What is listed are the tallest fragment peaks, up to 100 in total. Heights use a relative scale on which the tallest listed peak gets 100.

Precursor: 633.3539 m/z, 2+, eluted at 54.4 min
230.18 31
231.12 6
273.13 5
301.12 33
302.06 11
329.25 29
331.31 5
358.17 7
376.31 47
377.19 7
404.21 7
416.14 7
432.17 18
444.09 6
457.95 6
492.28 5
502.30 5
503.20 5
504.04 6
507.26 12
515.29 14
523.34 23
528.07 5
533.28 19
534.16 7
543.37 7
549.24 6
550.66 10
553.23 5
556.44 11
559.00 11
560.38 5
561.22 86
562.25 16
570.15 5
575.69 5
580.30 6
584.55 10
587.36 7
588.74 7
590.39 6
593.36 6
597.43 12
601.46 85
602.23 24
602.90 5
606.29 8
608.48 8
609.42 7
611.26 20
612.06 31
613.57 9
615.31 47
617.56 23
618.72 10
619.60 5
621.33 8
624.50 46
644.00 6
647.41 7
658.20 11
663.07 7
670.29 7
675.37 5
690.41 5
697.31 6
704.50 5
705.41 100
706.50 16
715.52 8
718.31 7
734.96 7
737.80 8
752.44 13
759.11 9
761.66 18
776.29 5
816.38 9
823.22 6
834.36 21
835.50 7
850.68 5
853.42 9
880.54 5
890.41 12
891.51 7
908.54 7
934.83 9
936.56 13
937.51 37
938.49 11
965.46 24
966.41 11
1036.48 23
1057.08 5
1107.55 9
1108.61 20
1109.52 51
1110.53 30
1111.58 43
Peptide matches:
* [+229.1629]-AMEPTMK[+229.1629]: 99%
PTMs: a TMT 6/10/11-plex tag on the N-terminus and a TMT 6/10/11-plex tag on K7 | Chemical formula: C49[13C]8H98N10[15N]2O15S2 | Error: +0.6 ppm | Share of listed intensity explained: 35% | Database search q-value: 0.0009 | From protein: Nesprin-2 (SYNE2, Q8WXH0) | Residues: 1082-1088 | Species: Homo sapiens
Assigned peaks: 273.13 = a1; 301.12 = b1; 358.17 = y1-H2O; 376.31 = y1; 377.19 = y1 M+1; 404.21 = a2; 432.17 = b2; 507.26 = y2; 533.28 = a3; 561.22 = b3; 562.25 = b3 M+1; 590.39 = y3-H2O; 624.50 = precursor-H2O^2+; 658.20 = b4; 705.41 = y4; 706.50 = y4 M+1; 816.38 = y5-H2O; 834.36 = y5; 835.50 = y5 M+1; 890.41 = b6; 891.51 = b6 M+1; 965.46 = y6; 966.41 = y6 M+1

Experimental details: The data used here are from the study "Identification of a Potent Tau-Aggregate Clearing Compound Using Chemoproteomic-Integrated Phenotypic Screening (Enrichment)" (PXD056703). Organism: Homo sapiens. Experimental condition: strain: SH-SY5Y; material: cell lysate; extract: streptavidin enrichment of probe-labelled proteins. The digest was prepared with trypsin. Fragmentation by CID; spectra measured on Orbitrap Fusion Lumos. The fragment scans are low resolution (about ±0.5 m/z).